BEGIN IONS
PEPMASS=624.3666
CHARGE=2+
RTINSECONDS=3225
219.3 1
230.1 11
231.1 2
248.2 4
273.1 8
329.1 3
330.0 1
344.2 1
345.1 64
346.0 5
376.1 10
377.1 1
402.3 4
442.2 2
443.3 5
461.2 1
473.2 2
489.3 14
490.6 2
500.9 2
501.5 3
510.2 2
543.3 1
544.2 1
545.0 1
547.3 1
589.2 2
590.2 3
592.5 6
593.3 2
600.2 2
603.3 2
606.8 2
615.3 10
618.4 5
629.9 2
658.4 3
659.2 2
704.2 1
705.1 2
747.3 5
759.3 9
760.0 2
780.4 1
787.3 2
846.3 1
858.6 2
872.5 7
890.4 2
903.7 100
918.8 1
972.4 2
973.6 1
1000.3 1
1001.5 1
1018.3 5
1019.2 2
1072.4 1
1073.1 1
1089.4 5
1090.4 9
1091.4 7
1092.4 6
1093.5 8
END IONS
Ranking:
1. (tmt)-DGVELEK(tmt) | low
2. (tmt)-DGVEIEK(tmt) | very low
3. (tmt)-DGVEEIK(tmt) | very low
Observed mass: 1246.719 Da
Fragment assignments under the best match: 376.1 = y1 +K(tmt), 618.4 = y3 +LE, 747.3 = y4 +E, 903.7 = y6 +GV, 345.1 = b1 +(tmt)-D, 402.3 = b2 +G, 501.5 = b3 +V, 872.5 = b6 +ELE, 473.2 = a3, 615.3 = p-H2O 2+, 377.1 = y1 iso1

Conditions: The study covers Homo sapiens and Mus musculus. Urea lysis, reduction/alkylation, methanol-chloroform precipitation, LysC/trypsin digestion, TMT10-plex labelling, basic-pH reversed-phase fractionation (12 fractions), nanoLC C18 with SPS-MS3 on an Orbitrap Fusion. Experimental condition: material: hippocampus; tmt channels: Ubqln2 knockout and wild type littermates mixed; method: TMT10-plex SPS-MS3, Orbitrap Fusion; fraction: 6. Proteins were digested with trypsin. Spectra were acquired by CID fragmentation. Fragments were measured at unit resolution, so match them within 0.5 m/z.